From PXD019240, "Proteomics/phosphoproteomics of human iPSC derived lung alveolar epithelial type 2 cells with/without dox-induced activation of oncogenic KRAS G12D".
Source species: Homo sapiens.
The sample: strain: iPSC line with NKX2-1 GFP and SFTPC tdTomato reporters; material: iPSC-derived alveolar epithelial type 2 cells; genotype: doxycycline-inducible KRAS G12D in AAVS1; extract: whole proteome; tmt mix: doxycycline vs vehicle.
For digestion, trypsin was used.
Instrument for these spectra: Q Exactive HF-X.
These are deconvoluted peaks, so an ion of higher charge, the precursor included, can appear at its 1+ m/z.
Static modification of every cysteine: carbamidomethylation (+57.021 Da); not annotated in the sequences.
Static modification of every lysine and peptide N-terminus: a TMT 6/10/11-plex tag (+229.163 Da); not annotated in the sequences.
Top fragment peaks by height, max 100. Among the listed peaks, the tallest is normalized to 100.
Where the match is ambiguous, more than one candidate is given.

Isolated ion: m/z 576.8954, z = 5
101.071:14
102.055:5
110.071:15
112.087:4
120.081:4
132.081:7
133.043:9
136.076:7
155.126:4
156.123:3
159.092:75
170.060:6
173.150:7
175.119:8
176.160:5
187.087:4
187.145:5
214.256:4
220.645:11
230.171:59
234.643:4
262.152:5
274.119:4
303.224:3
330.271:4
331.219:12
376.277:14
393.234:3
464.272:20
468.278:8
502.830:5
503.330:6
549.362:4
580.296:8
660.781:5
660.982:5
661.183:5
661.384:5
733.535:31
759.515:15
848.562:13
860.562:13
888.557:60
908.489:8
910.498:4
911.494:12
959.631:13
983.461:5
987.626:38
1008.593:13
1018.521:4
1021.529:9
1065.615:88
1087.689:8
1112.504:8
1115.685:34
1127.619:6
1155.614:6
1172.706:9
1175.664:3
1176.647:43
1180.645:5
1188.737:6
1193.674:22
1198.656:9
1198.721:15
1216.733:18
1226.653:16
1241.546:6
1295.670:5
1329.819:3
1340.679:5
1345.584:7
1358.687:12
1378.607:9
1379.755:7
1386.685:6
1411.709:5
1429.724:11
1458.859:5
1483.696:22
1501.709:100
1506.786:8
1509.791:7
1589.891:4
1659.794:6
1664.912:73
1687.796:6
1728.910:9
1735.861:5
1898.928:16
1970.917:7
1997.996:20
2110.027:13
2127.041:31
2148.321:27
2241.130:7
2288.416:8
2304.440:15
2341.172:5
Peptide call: THTGERPFACDWQGCDKK, secure, 99%
Chemical formula: C116[13C]12H197N32[15N]3O36S2; Theoretical neutral mass: 2879.4416 Da; Intensity explained: 47%; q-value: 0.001; Source protein: Krueppel-like factor 16 (KLF16, Q9BXK1); Residues: 150-167; Residues whose order the peaks leave open: T3-R6, P7-F8
Annotation: 101.071 is Q immonium | 102.055 is E immonium | 110.071 is H immonium | 112.087 is R-NH3 immonium | 120.081 is F immonium | 133.043 is C(cam) immonium | 159.092 is W immonium | 230.171 is cleaved tag | 234.643 is b2²⁺ | 303.224 is a1 | 331.219 is b1 | 376.277 is y1 | 468.278 is b2 | 733.535 is y2 | 848.562 is y3 | 911.494 is b6 | 1008.593 is y4 | 1065.615 is y5 | 1127.619 is a8 | 1155.614 is b8 | 1175.664 is y6-H2O | 1176.647 is y6-NH3 | 1193.674 is y6 | 1198.656 is a9 | 1226.653 is b9 | 1358.687 is a10 | 1379.755 is y7 | 1386.685 is b10 | 1483.696 is b11-H2O | 1501.709 is b11 | 1659.794 is a12 | 1687.796 is b12